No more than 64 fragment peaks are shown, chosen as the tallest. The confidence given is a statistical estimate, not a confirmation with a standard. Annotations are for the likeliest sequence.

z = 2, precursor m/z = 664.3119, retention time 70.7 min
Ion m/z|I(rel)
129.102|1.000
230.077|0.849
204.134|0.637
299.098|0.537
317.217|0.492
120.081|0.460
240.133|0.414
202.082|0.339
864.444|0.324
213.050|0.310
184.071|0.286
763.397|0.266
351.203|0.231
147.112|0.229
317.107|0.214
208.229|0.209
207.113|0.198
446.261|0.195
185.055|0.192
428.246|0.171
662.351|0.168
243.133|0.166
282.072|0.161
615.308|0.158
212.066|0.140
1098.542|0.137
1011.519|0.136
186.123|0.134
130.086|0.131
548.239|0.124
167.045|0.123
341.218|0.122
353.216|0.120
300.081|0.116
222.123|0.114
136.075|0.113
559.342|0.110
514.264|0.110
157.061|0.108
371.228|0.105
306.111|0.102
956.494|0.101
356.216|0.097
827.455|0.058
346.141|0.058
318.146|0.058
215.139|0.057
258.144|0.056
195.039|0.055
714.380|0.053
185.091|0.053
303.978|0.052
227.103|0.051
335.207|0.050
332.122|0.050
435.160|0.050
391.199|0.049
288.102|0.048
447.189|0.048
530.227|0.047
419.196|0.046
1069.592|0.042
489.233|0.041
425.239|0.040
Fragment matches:
y1 +K 147.11
y2 +G 204.13
y3 +L 317.22
y4 +E 446.26
y5 +I 559.34
y6 +C 662.35
y7 +T 763.40
y8 +T 864.44
y9 +F 1011.52
y10 +S 1098.54
b2 +ND 230.08
b3 +S 317.11
y1-H2O 129.10
y1-NH3 130.09
y2-H2O 186.12
y4-H2O 428.25
b2-H2O 212.07
b2-NH3 213.05
b3-H2O 299.10
b3-NH3 300.08
a2 202.08
int. IE-CO 215.14
int. IE 243.13
int. TTC-H2O 288.10
int. TTC 306.11
int. TCI 318.15
int. CIE 346.14
int. IEL 356.22
int. TTCI 419.20
int. TCIE 447.19
immonium F 120.08
Candidate: NDSFTTCIELGK
Estimated probability: 0.99
PTMs: none
Molecular formula: C56H90N14O21S
Monoisotopic mass: 1326.6126 Da
Intensity explained: 68%
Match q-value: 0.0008
From protein: Spectrin beta chain (SPTBN1, A0ABI7VQT8)
Taxon: Felis catus
Neutral mass: 1326.609 Da

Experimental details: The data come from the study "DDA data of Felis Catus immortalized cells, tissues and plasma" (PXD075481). Source organism: Felis catus. Experimental condition: material: brain tissue; health: healthy. Digestion protease: trypsin. Instrument: Q Exactive HF; fragmentation: HCD.